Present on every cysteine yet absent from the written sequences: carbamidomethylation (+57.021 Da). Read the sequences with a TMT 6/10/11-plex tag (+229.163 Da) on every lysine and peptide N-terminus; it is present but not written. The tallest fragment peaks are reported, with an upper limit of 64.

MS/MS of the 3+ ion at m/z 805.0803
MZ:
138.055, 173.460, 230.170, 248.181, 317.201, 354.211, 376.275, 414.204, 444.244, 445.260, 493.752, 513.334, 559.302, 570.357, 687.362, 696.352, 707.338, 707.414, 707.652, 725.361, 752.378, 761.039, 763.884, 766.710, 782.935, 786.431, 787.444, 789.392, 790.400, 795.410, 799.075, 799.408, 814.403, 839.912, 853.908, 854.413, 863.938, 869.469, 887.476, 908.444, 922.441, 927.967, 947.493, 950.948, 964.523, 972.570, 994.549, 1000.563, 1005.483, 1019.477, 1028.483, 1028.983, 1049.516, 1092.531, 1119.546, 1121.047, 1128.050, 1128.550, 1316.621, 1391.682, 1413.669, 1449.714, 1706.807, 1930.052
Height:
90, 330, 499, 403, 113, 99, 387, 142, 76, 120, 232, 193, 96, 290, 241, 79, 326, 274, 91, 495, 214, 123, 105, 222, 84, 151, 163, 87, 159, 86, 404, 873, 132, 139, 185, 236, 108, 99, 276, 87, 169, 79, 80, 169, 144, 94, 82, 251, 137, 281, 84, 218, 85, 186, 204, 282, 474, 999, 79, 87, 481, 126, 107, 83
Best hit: SQNQVTIPSQDQEHGHK plus a sodium ion in place of a proton (+21.982 Da), site not determined (confidence 90%)
Protein: Semenogelin-2 (SEMG2, Q02383) | Measured neutral mass: 2412.219 Da
What each peak is:
- cleaved tag, 230.170
- b1+, 317.201
- y4++, 354.211
- y1+, 376.275
- b2+, 445.260
- y2+, 513.334
- b3+, 559.302
- y3+, 570.357
- b4+, 687.362
- y10++, 707.338
- y4+, 707.414
- y11++, 763.884
- b5+, 786.431
- precursor-H2O+++, 799.075
- precursor-NH3+++, 799.408
- y12++, 814.403
- y13++, 863.938
- b6-H2O+, 869.469
- b6+, 887.476
- b14++, 922.441
- y14++, 927.967
- y6-NH3+, 947.493
- b15++, 950.948
- y6+, 964.523
- a7+, 972.570
- b7+, 1000.563
- b16++, 1019.477
- y9+, 1316.621
- y10+, 1413.669
- b11+, 1449.714
- b13+, 1706.807

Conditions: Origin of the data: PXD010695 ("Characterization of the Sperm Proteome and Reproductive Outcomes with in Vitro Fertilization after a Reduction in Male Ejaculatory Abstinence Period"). Sample: Homo sapiens. Experimental condition: material: sperm from semen; clinical group: normal. Proteolysis: trypsin. Recorded with HCD fragmentation (instrument: Orbitrap Fusion).